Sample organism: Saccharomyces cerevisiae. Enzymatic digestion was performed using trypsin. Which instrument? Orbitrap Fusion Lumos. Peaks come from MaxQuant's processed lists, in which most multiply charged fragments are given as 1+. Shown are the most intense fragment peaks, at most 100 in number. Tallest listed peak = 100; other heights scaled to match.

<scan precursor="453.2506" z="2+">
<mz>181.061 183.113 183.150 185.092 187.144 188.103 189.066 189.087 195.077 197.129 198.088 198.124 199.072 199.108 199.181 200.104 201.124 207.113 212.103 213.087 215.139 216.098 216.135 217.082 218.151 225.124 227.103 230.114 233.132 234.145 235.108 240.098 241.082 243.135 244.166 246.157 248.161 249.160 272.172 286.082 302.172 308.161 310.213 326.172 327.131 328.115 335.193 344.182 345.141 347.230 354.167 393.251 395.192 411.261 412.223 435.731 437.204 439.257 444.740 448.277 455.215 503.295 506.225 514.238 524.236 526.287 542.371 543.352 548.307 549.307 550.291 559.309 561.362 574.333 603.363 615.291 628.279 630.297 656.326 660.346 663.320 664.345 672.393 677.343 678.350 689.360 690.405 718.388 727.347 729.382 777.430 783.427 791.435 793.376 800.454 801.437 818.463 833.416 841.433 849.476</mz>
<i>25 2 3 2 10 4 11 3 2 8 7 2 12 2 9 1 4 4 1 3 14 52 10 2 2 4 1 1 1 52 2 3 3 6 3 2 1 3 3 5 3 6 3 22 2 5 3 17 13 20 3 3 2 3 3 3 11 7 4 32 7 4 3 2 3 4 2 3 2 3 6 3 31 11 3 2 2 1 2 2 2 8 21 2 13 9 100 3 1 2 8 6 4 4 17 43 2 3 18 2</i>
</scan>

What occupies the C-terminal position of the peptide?
Lysine, symbol K.

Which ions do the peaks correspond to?
234.145 y2+ +SK | 347.230 y3+ +I | 448.277 y4+ +T | 561.362 y5+ +L | 690.405 y6+ +E | 818.463 y7+ +Q | 216.098 b2+ +SQ | 345.141 b3+ +E | 216.135 y2-H2O+ | 543.352 y5-H2O+ | 672.393 y6-H2O+ | 800.454 y7-H2O+ | 801.437 y7-NH3+ | 198.088 b2-H2O+ | 199.072 b2-NH3+ | 327.131 b3-H2O+ | 328.115 b3-NH3+ | 188.103 a2+ | 444.740 precursor-NH3++ | 183.113 int(IS-H2O) | 187.144 int(LT-CO) | 197.129 int(LT-H2O) | 201.124 int(IS) | 215.139 int(LT) | 225.124 int(EL-H2O) | 243.135 int(EL) | 302.172 int(TIS) | 326.172 int(ELT-H2O) | 344.182 int(ELT)

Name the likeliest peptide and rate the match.
SQELTISK (confidence 99%)

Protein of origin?
Kelch repeat-containing protein 1 (KEL1, P38853), residues 997 to 1004.

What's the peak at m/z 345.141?
The identity of the m/z 345.141 peak is b3+: the first 3 residues (SQE), charge 1+.

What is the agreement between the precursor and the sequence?
The computed m/z is 453.2506; the error is therefore +0.1 ppm.